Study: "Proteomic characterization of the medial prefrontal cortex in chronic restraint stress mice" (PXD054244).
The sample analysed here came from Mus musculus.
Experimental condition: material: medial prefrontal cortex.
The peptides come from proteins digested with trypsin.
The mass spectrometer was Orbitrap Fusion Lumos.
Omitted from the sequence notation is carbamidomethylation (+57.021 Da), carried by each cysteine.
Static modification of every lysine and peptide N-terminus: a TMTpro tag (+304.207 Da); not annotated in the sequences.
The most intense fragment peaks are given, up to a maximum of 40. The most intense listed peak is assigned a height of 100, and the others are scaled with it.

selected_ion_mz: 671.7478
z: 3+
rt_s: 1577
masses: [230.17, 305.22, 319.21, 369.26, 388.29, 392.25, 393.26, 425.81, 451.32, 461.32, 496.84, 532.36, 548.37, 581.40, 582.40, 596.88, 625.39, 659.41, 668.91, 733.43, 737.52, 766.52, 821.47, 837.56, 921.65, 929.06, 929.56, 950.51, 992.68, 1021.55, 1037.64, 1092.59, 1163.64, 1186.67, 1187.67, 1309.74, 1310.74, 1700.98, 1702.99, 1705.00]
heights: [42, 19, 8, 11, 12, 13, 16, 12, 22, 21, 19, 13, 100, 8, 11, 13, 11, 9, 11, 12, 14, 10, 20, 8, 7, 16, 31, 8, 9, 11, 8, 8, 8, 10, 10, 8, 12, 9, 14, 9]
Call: KLAAAEGSEPK
How sure: almost certain, 99%
Competing matches: n/a
Formula: C71[13C]21H156N16[15N]6O26
Bonds covered: 10 of 10
Precursor neutral mass: 2012.222 Da
Matched peaks:
| m/z | ion |
|---|---|
| 305.22 | tag ion |
| 369.26 | b1++ |
| 425.81 | b2++ |
| 451.32 | y1 |
| 461.32 | b3++ |
| 496.84 | b4++ |
| 532.36 | b5++ |
| 548.37 | y2 |
| 596.88 | b6++ |
| 625.39 | b7++ |
| 659.41 | y3-H2O |
| 668.91 | b8++ |
| 733.43 | b9++ |
| 737.52 | b1 |
| 821.47 | y5 |
| 921.65 | b3 |
| 950.51 | y6 |
| 992.68 | b4 |
| 1021.55 | y7 |
| 1092.59 | y8 |